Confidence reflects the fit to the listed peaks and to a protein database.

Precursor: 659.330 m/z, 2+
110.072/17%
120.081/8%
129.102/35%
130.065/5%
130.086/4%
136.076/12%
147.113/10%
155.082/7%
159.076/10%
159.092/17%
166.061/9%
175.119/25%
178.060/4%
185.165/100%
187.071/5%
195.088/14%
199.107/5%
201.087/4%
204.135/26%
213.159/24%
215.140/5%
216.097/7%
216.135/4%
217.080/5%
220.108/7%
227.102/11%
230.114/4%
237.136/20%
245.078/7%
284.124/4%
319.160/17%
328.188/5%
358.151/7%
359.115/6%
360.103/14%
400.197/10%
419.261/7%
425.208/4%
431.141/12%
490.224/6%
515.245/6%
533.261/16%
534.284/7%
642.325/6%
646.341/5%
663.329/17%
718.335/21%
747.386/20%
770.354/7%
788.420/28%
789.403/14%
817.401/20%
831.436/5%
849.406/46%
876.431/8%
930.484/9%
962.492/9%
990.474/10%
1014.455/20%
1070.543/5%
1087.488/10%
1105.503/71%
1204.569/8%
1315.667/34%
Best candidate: IVDNETIS(+27.99)VDGK [probable, 90%]
Modifications: formylation on S8; Monoisotopic mass: 1316.6460 Da; Bonds covered: 10 of 11; Protein: Glyceraldehyde-3-phosphate dehydrogenase (LOC100829538, A0A0Q3LKL4); Organism: Brachypodium distachyon; Precursor neutral mass: 1316.645 Da
Assigned peaks: y1 at 147.113 | y2 at 204.135 | y3 at 319.160 | y5 at 533.261 | y6 at 646.341 | y7 at 747.386 | y8 at 876.431 | y9 at 990.474 | y10 at 1105.503 | y11 at 1204.569 | b2 at 213.159 | b3 at 328.188 | y1-H2O at 129.102 | y1-NH3 at 130.086 | y5-H2O at 515.245 | y10-H2O at 1087.488 | b4-NH3 at 425.208 | a2 at 185.165

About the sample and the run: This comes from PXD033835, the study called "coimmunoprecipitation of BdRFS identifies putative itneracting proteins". The material is from Brachypodium distachyon. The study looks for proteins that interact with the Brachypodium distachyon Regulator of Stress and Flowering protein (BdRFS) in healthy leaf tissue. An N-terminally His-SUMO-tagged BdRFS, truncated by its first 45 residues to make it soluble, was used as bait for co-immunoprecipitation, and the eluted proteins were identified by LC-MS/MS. Co-IP eluates run briefly on 12.5% SDS-PAGE, excised as single band, reduced, alkylated, in-gel trypsin digested; nanoLC on C18 PepMap 25 cm, 30 min gradient; Q Exactive HF-X top-15 DDA with HCD. Conditions of this sample: material: leaf; health: healthy; extract: co-immunoprecipitation eluate, in-gel trypsin digest. The peptides come from proteins digested with trypsin. These are deconvoluted peaks, so an ion of higher charge, the precursor included, can appear at its 1+ m/z.